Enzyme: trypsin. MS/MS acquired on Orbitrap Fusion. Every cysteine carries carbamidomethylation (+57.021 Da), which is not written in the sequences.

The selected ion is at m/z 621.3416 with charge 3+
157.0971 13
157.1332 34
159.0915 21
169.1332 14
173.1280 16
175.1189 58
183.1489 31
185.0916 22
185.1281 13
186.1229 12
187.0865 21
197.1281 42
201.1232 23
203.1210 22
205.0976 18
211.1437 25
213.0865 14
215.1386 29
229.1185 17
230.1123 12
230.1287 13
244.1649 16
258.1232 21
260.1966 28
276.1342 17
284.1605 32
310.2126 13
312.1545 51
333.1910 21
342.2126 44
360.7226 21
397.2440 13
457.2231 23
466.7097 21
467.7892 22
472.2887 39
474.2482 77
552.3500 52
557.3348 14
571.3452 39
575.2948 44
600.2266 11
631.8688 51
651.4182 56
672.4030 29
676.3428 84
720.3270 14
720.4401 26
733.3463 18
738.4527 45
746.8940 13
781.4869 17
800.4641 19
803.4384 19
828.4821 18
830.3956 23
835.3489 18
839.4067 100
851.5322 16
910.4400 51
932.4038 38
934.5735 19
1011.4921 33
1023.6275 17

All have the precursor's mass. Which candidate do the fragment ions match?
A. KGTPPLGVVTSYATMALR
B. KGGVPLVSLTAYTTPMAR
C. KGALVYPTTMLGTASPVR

B, which is KGGVPLVSLTAYTTPMAR. How many b and y ions does each candidate match? 2 for A, 13 for B and 5 for C.

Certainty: 0.99
Assigned peaks:
- 175.1189: y1
- 474.2482: y4
- 575.2948: y5
- 676.3428: y6
- 839.4067: y7
- 910.4400: y8
- 1011.4921: y9
- 186.1229: b2
- 342.2126: b4
- 552.3500: b6
- 651.4182: b7
- 738.4527: b8
- 851.5322: b9
- 457.2231: y4-17
- 720.4401: b8-18
- 360.7226: b8-18^2+
- 934.5735: b10-18
- 467.7892: b10-18^2+
- 157.0971: int GV
- 169.1332: int VP-28
- 173.1280: int SL-28
- 183.1489: int PL-28
- 197.1281: int VP
- 201.1232: int SL
- 211.1437: int PL
- 215.1386: int LT
- 310.2126: int VPL
- 397.2440: int PLVS